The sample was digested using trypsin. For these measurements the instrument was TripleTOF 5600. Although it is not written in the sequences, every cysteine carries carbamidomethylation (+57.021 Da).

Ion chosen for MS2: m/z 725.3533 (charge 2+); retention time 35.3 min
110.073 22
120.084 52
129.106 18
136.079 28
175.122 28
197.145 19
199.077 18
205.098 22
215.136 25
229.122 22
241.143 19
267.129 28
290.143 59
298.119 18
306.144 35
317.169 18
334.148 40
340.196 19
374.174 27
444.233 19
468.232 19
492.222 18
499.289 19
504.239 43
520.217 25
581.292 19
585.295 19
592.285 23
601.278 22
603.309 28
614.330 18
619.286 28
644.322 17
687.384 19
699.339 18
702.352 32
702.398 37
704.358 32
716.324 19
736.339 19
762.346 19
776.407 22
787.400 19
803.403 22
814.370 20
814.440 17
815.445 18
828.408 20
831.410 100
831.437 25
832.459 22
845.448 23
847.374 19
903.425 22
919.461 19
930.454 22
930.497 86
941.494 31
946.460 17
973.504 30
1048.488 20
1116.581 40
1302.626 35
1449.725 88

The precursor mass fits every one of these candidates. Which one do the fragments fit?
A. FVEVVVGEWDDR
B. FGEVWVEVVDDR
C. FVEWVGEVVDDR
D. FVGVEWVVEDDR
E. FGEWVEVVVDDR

E; FGEWVEVVVDDR. Looking at matched b and y ions, we get 3 for A, 10 for B, 6 for C, 3 for D and 12 for E.

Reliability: 0.99
Ions assigned: 175.122 y1; 290.143 y2; 504.239 y4; 603.309 y5; 831.410 y7; 930.497 y8; 1116.581 y9; 1302.626 y11; 205.098 b2; 520.217 b4; 619.286 b5; 946.460 b8; 585.295 y5-H2O; 601.278 b5-H2O; 306.144 a3; 492.222 a4